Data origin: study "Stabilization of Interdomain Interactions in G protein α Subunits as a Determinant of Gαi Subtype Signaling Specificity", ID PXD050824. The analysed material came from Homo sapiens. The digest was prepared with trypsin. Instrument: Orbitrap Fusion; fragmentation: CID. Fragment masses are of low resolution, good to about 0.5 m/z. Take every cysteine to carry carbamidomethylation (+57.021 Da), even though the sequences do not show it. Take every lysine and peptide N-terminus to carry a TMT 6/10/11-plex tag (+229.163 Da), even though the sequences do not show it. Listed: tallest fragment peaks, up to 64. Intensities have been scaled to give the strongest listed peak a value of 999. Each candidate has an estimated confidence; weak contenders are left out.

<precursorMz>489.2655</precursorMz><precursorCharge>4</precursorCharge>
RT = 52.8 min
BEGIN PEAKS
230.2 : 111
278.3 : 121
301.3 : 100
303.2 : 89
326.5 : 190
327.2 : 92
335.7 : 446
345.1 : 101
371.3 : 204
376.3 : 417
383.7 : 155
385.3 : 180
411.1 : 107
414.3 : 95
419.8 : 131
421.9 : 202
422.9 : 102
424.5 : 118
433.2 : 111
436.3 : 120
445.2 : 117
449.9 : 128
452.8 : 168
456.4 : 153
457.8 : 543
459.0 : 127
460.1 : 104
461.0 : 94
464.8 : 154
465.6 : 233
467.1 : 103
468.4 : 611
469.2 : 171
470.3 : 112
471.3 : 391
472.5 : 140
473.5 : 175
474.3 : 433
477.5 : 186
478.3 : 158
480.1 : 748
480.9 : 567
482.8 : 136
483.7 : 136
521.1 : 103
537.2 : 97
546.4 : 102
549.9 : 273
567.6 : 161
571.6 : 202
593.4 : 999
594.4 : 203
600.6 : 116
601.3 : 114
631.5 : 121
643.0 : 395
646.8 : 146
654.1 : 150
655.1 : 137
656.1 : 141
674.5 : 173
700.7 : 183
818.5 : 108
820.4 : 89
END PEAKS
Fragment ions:
593.4 y8²⁺
468.4 b2
335.7 b4²⁺
376.3 y1
643.0 y9²⁺
471.3 y2-H2O
549.9 y7²⁺
700.7 y10²⁺
385.3 b5²⁺
278.3 b3²⁺
537.2 b3-H2O or b8²⁺
303.2 a1
Peptide matches: {"THSDVSSEQQHLK": "98%"}
Chemical formula: C77[13C]8H138N22[15N]2O28 | Calculated monoisotopic mass: 1953.0321 Da | Precursor mass error: +0.4 ppm | Intensity explained: 32% | Bonds covered: 6 of 12 | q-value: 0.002 | Species: Homo sapiens | Measured neutral mass: 1953.033 Da | Order taken from the database: T1-H2, S7-L12